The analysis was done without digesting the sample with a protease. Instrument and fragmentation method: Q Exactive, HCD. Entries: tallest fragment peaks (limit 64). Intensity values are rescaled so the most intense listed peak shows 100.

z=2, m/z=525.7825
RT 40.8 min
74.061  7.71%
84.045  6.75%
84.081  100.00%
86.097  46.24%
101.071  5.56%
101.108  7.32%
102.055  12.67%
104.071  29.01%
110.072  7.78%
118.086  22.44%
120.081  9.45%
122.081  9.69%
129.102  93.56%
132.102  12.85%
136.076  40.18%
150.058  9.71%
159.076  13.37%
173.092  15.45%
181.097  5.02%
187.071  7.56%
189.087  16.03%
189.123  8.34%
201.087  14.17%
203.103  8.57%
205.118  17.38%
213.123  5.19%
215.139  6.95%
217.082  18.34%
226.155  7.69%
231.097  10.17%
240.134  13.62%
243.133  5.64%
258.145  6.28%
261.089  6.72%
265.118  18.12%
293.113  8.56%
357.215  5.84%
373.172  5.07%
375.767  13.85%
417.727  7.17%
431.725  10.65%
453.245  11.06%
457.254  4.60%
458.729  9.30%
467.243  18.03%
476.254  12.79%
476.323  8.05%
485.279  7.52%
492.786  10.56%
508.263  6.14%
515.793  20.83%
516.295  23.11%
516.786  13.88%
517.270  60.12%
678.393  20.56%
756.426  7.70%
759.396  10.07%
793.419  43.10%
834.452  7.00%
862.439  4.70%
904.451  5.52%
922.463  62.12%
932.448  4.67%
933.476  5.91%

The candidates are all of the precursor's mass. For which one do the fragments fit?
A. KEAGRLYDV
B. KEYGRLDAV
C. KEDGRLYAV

Pick C, KEDGRLYAV.

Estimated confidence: confident, 99%
Peak labels:
84.045: imm E-H2O
84.081: imm K-NH3
86.097: imm L/I
101.108: a1
102.055: imm E
118.086: y1
136.076: imm Y
189.123: y2
240.134: b2-H2O
258.145: b2
373.172: b3
431.725: b7++
458.729: b8-NH3++
467.243: b8++
517.270: prec-NH3++
678.393: y6
793.419: y7
834.452: a7
862.439: b7
904.451: y8-H2O
922.463: y8
933.476: b8